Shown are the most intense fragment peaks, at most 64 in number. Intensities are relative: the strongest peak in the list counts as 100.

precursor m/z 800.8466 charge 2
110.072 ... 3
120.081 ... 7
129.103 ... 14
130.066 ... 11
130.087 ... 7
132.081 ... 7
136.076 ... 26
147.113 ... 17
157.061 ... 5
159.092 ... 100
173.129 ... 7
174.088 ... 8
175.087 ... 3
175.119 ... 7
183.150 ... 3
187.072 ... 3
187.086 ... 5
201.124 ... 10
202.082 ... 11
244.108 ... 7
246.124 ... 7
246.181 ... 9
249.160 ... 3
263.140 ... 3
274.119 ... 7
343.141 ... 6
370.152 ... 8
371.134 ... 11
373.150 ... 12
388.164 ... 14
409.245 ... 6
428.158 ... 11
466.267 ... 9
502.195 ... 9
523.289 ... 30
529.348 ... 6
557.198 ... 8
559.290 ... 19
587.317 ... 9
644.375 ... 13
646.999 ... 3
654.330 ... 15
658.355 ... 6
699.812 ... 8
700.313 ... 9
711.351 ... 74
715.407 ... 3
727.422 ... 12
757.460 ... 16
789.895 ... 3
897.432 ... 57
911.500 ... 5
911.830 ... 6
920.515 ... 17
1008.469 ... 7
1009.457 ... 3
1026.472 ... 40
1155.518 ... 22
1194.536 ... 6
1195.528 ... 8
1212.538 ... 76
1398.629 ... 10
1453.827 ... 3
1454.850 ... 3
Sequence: NSWGEEWGMGGYVK selected as M+1
P(correct): 90%
Modifications: none
Elemental formula: C72H98N18O22S
Calculated monoisotopic mass: 1598.6824 Da
Protein match: Procathepsin L (CTSL, P07711)
Position in protein: 300-313
Precursor neutral mass: 1599.679 Da (M+1 peak)
Peak labels:
129.103,y1-H2O
130.087,y1-NH3
136.076,imm(Y)
147.113,y1
159.092,imm(W)
174.088,a2
187.072,int GE
202.082,b2
244.108,int WG
246.124,int SW-CO
246.181,y2
263.140,int YV
274.119,int SW
370.152,b3-H2O
371.134,b3-NH3
373.150,int WGE
388.164,b3
409.245,y3
428.158,b4-NH3
466.267,y4
502.195,int WGEE
523.289,y5
557.198,b5-NH3
654.330,y6
699.812,y12 2+
700.313,y12 2+ isotope
711.351,y7
897.432,y8
1008.469,y9-H2O
1026.472,y9
1155.518,y10
1194.536,y11-H2O
1212.538,y11
1398.629,y12

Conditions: The biological material was derived from Homo sapiens. The proteins were cleaved with trypsin. Fragmentation | HCD.